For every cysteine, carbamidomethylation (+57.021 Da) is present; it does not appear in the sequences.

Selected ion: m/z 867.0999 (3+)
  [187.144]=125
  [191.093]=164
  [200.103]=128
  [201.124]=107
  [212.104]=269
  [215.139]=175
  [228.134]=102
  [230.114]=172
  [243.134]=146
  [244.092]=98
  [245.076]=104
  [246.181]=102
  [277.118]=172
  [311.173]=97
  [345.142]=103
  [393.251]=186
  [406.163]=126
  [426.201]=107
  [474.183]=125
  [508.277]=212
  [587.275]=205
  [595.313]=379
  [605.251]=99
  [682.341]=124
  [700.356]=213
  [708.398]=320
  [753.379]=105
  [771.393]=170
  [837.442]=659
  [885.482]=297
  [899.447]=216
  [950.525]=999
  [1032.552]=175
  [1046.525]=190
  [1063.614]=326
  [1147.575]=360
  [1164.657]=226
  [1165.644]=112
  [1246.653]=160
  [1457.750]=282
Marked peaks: int TL-CO (187.144) | int AQ (200.103) | int LS (201.124) | b2-H2O (212.104) | int TL (215.139) | b2 (230.114) | int EL (243.134) | int QD (244.092) | int DE (245.076) | y2 (246.181) | int FE (277.118) | b3 (345.142) | y3 (393.251) | int FEE (406.163) | b4 (474.183) | y4 (508.277) | b5 (587.275) | y5 (595.313) | b6-H2O (682.341) | b6 (700.356) | y6 (708.398) | b7-H2O (753.379) | b7 (771.393) | y7 (837.442) | b8 (899.447) | y8 (950.525) | b9 (1046.525) | y9 (1063.614) | y10 (1164.657)
Ranked matches:
1. TQDELLAQFEEMTLIELSDFVK	99%
Mods: none; Calculated monoisotopic mass: 2598.2775 Da; Bonds covered: 17 of 21; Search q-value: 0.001; Neutral mass: 2598.278 Da; Stretches of unproven order: T1-Q2, E10-M12, V21-K22

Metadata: Biological source: Streptomyces rimosus subsp. rimosus. Sample conditions: material: cells. Cleaved with trypsin. Which instrument? Q Exactive HF. Charge deconvolution was applied to those fragments whose charge was readable.